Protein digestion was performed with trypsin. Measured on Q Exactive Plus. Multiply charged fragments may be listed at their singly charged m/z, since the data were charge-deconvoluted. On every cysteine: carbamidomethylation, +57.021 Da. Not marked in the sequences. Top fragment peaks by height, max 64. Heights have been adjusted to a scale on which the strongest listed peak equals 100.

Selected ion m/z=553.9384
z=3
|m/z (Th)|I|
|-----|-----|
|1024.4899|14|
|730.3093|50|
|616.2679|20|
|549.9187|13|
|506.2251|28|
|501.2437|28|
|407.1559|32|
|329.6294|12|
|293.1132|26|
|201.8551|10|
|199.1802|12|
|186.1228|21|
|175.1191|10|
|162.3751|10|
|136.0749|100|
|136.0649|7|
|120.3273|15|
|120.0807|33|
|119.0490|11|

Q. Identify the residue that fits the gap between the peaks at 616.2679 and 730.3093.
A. Spacing 114.0414 -> asparagine (N), residue mass 114.0429.

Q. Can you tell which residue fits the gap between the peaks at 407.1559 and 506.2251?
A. gap=99.0692; residue=valine (V); residue mass=99.0684

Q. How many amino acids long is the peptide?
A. It has 13 residues.

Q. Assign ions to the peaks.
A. {"y1": 175.1191, "y3": 501.2437, "y4": 616.2679, "y5": 730.3093, "b2": 293.1132, "b3": 407.1559, "b4": 506.2251, "imm. Y": 136.0749}

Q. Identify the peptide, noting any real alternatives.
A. {"YENVIPTINDYYR": 0.99}

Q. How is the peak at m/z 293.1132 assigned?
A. m/z 293.1132 corresponds to b2, i.e. the first 2 residues (YE), charge 1+.

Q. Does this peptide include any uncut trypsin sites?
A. No site was missed.

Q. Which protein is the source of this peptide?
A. Dipeptidyl-peptidase (SAMN05444388_103407, A0A1M5LBB3), residues 367 to 379; number of other genes with the same peptide: 1.

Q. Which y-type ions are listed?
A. y1, y3, y4 and y5.